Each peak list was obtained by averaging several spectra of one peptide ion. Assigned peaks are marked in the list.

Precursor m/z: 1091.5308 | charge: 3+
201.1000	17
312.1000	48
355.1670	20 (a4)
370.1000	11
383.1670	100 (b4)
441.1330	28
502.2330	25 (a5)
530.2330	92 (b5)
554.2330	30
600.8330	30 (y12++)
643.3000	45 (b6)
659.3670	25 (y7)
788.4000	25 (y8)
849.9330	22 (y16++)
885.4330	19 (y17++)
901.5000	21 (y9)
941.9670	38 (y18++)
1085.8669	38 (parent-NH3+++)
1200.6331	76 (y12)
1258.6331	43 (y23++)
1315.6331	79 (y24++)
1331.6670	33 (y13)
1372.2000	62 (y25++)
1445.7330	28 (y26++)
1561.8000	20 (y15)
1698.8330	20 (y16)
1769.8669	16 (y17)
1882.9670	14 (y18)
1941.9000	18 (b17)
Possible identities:
  Q(pyro)AEAFLNNQEYVLAHTEMPTTLEGAEAAIK (very likely)
Formula: C144H222N36O49S; Theoretical neutral mass: 3271.5707 Da; Share of listed intensity explained: 87%; Backbone bonds with an ion: 13 of 29; Residues the ladder does not order: Q1-A4, N8-V12, T16-E17, P19-T21, G24-K30

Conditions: Sample: Rattus norvegicus. The experiment used CID for fragmentation.